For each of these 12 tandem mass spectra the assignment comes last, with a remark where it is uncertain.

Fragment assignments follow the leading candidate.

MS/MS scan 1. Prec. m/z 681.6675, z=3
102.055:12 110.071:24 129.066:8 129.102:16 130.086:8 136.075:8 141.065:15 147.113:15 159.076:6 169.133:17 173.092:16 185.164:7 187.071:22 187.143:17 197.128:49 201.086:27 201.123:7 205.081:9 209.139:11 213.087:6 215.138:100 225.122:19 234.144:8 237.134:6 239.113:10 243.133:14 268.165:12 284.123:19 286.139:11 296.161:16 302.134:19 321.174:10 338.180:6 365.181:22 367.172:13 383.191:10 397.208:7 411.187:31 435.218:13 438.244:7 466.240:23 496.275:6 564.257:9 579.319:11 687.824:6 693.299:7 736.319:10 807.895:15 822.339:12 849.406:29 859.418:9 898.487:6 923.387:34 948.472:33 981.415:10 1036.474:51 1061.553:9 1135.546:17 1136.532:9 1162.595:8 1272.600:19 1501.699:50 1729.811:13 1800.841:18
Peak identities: none made
Best candidate: unassigned

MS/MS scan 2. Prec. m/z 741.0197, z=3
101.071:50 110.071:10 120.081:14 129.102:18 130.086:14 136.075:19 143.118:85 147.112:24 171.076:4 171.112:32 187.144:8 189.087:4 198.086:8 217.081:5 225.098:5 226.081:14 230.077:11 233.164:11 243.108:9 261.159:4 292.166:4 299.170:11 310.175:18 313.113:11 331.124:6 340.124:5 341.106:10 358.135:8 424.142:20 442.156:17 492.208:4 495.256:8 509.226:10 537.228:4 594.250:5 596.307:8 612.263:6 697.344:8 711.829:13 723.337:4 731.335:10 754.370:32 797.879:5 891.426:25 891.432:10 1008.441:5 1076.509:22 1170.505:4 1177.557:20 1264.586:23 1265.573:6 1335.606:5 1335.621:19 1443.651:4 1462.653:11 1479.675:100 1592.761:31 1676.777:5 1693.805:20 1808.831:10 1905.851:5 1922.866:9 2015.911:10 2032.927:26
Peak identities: none made
Best candidate: unknown

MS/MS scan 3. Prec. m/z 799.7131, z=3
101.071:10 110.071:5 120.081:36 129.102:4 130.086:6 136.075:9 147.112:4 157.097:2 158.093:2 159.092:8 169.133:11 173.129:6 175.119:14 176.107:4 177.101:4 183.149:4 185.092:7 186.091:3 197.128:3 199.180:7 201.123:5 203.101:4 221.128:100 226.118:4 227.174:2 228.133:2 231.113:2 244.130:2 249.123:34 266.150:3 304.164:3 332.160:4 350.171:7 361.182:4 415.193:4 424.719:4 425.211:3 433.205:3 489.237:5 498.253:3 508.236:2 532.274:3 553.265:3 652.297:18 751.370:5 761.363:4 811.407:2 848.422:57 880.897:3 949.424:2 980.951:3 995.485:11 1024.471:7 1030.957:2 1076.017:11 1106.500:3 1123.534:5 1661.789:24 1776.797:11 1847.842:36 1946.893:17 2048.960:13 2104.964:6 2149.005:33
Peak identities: none made
Best candidate: unidentified

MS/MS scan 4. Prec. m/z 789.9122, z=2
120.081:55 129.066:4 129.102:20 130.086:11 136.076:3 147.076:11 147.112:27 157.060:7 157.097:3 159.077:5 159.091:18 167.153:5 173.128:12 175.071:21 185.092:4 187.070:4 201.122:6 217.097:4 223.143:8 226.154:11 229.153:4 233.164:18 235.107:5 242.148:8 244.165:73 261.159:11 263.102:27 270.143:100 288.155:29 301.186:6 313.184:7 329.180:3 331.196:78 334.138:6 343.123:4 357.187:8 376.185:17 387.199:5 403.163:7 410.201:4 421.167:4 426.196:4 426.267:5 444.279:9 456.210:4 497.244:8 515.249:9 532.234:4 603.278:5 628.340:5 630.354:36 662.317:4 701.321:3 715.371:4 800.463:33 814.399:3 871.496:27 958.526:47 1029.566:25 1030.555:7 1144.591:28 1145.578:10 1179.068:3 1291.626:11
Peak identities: none made
Best candidate: unassigned

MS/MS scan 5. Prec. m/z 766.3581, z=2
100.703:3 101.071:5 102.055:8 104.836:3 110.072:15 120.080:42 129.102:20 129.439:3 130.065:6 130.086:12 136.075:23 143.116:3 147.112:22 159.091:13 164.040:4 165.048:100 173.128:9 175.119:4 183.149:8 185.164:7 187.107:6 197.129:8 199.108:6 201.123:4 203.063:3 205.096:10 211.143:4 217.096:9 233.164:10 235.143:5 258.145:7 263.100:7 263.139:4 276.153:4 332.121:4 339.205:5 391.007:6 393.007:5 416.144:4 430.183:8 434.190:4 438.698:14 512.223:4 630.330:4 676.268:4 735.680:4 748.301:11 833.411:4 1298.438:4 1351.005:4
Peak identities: none made
Best candidate: no reliable match

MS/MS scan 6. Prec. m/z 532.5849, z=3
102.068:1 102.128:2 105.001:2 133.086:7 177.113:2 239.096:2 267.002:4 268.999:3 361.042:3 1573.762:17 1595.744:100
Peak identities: none made
Best candidate: none found

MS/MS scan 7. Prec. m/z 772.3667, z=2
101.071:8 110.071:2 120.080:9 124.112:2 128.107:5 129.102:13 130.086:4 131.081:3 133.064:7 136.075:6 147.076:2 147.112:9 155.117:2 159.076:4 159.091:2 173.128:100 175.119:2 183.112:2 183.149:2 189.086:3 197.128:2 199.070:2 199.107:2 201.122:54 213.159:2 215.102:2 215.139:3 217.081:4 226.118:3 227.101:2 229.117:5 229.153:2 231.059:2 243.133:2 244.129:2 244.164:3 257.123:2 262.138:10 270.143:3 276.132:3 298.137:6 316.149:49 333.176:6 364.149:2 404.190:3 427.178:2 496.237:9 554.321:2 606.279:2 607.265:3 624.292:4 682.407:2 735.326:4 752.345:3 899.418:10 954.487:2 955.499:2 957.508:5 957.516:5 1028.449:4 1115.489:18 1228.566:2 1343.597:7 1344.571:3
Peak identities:
mz,ion
120.080,F immonium
129.102,y1-H2O
130.086,y1-NH3
136.075,Y immonium
147.112,y1
189.086,a2
199.070,b2-H2O
217.081,b2
244.129,y2-H2O
262.138,y2
298.137,b3-H2O
316.149,b3
606.279,y11-NH3++
1115.489,y10
1228.566,y11
Best candidate: DTVIYDNTGVGFDK (0.80)

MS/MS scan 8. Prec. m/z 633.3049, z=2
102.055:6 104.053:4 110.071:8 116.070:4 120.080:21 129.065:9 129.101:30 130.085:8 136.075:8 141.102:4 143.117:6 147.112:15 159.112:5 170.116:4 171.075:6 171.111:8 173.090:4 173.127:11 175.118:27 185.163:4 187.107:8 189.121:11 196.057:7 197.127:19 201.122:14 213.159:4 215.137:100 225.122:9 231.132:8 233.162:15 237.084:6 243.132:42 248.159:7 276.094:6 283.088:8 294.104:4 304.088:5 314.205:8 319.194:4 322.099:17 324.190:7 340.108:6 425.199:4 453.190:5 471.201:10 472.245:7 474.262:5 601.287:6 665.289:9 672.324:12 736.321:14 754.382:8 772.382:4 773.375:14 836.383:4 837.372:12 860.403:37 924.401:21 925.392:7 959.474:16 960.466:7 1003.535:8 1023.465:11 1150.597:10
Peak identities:
mz,ion
102.055,a1
104.053,M immonium
175.118,y1
215.137,a2
225.122,b2-H2O
243.132,b2
314.205,a3
324.190,b3-H2O
736.321,y6
837.372,y7
924.401,y8
1023.465,y9
Best candidate: EIVSTSEMVDR (0.90)

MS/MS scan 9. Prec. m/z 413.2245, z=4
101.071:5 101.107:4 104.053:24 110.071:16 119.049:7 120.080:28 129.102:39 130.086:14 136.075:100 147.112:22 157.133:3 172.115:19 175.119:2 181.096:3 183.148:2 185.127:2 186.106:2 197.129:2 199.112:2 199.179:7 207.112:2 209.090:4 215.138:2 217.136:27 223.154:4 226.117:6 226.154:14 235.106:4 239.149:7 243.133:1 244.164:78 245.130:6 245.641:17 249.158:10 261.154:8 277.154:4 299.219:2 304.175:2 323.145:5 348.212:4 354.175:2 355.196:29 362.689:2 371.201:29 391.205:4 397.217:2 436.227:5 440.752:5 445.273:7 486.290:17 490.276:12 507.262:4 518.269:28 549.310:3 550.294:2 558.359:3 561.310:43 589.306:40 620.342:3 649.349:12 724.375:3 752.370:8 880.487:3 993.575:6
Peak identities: none made
Best candidate: none found

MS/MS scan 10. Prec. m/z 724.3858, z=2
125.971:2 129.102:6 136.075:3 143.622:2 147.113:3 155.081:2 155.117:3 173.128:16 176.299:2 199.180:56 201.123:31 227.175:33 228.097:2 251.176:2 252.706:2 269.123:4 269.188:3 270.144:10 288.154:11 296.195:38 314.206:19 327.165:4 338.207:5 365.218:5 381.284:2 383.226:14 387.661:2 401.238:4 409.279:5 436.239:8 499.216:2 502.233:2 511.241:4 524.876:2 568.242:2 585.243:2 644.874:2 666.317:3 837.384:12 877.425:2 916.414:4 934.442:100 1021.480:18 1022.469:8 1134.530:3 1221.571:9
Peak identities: none made
Best candidate: unidentified

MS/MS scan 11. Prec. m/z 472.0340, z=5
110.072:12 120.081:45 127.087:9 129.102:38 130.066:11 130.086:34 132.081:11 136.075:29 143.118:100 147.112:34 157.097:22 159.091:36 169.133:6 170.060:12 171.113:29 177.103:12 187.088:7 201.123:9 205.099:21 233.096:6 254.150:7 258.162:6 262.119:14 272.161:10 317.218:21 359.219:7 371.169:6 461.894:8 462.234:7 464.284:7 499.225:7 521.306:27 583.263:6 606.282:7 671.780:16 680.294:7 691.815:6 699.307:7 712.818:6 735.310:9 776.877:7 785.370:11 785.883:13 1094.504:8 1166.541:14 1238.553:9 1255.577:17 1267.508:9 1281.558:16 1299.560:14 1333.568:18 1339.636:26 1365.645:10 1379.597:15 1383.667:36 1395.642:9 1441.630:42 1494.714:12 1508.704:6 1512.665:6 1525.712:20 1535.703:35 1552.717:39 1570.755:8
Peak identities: none made
Best candidate: no peptide assigned

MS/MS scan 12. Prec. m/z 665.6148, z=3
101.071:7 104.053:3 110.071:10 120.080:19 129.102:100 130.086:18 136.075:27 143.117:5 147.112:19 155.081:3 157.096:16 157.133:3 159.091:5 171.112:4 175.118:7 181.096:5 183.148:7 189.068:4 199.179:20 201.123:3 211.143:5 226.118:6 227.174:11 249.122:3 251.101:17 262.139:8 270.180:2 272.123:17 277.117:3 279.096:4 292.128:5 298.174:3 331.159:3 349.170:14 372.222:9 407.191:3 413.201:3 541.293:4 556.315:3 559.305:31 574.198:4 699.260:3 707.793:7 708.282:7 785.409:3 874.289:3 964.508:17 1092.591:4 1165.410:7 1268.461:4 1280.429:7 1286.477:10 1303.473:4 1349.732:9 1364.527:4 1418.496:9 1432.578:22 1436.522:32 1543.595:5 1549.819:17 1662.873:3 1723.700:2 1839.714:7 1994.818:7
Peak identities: none made
Best candidate: none found

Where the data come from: Peptides were produced with trypsin as the protease. The peptides were measured on Q Exactive. Where isotope peaks gave a fragment's charge, it was converted to its singly charged m/z.